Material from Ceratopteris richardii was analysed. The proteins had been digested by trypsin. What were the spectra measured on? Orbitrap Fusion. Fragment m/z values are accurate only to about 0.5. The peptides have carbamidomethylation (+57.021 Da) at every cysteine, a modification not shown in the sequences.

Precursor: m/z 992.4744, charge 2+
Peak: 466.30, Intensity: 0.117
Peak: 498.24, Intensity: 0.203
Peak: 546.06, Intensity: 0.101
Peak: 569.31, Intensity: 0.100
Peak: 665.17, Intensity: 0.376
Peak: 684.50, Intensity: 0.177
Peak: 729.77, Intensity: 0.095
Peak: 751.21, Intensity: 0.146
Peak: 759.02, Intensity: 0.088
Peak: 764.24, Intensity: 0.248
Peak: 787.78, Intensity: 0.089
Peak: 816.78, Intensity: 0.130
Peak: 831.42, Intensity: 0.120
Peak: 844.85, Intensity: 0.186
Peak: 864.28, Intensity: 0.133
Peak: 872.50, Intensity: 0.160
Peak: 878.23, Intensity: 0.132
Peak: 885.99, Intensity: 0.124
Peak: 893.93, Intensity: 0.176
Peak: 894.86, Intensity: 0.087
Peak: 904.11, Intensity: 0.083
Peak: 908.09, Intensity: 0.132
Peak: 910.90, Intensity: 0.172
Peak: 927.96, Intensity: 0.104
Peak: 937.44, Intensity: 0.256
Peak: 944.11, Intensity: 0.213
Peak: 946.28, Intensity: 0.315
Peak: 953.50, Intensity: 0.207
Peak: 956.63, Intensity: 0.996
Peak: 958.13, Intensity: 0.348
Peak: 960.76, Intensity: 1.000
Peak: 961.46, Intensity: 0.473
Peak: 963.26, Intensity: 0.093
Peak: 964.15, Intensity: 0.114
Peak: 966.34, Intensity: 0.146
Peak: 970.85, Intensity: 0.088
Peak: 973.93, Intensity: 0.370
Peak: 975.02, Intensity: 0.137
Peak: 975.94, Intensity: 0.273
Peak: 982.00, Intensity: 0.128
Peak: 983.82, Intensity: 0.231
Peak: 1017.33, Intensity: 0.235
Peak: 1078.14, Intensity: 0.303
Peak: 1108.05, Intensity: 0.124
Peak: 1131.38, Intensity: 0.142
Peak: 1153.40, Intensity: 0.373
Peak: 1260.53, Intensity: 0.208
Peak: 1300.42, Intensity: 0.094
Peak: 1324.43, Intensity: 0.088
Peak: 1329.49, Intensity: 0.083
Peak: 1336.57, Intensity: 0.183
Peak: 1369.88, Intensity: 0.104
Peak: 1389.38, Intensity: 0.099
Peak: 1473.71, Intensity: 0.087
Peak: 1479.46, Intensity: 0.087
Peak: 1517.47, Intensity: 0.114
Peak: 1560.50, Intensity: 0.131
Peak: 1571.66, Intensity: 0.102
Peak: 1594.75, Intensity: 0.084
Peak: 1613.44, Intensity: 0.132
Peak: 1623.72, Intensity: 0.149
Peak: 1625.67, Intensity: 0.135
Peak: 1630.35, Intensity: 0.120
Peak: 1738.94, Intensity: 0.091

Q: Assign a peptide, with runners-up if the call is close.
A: AVALIQQENWM[Oxidation]DAHDAR, 0.99

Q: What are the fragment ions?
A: 498.24 -> y(4) | 569.31 -> y(5) | 684.50 -> y(6) | 831.42 -> y(7) | 1017.33 -> y(8) | 1131.38 -> y(9) | 1260.53 -> y(10) | 759.02 -> y(12)^2+ | 1153.40 -> b(10) | 1300.42 -> b(11) | 1623.72 -> b(14) | 1738.94 -> b(15)